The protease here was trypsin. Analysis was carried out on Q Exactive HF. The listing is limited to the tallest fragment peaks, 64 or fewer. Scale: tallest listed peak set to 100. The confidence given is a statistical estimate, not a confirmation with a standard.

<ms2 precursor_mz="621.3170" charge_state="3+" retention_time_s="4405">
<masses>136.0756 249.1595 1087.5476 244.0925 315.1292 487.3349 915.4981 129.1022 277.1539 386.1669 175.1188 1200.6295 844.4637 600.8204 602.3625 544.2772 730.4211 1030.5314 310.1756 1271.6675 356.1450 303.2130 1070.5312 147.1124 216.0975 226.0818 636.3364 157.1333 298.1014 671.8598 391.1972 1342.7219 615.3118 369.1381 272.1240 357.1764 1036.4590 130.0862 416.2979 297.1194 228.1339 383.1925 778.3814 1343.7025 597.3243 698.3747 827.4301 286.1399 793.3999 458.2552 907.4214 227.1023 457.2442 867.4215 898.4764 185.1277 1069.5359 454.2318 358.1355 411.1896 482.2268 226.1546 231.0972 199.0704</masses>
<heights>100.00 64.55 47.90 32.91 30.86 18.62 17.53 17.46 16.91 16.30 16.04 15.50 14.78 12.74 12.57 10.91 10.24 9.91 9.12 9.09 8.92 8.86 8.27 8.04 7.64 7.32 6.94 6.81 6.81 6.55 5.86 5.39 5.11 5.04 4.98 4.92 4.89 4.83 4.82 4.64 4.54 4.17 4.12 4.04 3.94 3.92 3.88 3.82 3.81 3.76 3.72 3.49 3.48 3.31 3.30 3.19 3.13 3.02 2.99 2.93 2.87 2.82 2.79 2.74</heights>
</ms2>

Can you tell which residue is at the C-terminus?
Arginine [R].

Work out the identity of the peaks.
175.1188 (y1 +R) | 303.2130 (y2 +K) | 416.2979 (y3 +I) | 487.3349 (y4 +A) | 602.3625 (y5 +D) | 730.4211 (y6 +Q) | 844.4637 (y7 +N) | 915.4981 (y8 +A) | 458.2552 (y8^2) | 1030.5314 (y9 +D) | 1087.5476 (y10 +G) | 544.2772 (y10^2) | 1200.6295 (y11 +L) | 600.8204 (y11^2) | 1271.6675 (y12 +A) | 636.3364 (y12^2) | 671.8598 (y13^2 +A) | 793.3999 (y15^2 +NE) | 277.1539 (b2 +YL) | 391.1972 (b3 +N) | 827.4301 (y7-NH3) | 898.4764 (y8-NH3) | 1069.5359 (y10-H2O) | 1070.5312 (y10-NH3) | 249.1595 (a2) | 615.3118 (precursor-H2O^3) | 157.1333 (int. AL-CO) | 185.1277 (int. AL) | 216.0975 (int. NE-CO) | 226.0818 (int. NE-H2O) | 228.1339 (int. LN) | 244.0925 (int. NE) | 272.1240 (int. EAA) | 286.1399 (int. LGD) | 297.1194 (int. NEA-H2O) | 315.1292 (int. NEA) | 357.1764 (int. LNE) | 358.1355 (int. NQD) | 386.1669 (int. NEAA) | 136.0756 (imm. Y)

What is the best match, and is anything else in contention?
YLNEAALGDANQDAIKR
Confidence: confident
Apparently also in the isolation window: KPEEITKEEYSAFYK, 3+, precursor 621.31. Ions: 147.1124 (y1) | 226.1546 (b2) | 310.1756 (y2) | 457.2442 (y3) | 597.3243 (b5) | 698.3747 (b6) | 778.3814 (y6) | 907.4214 (y7) | 1036.4590 (y8)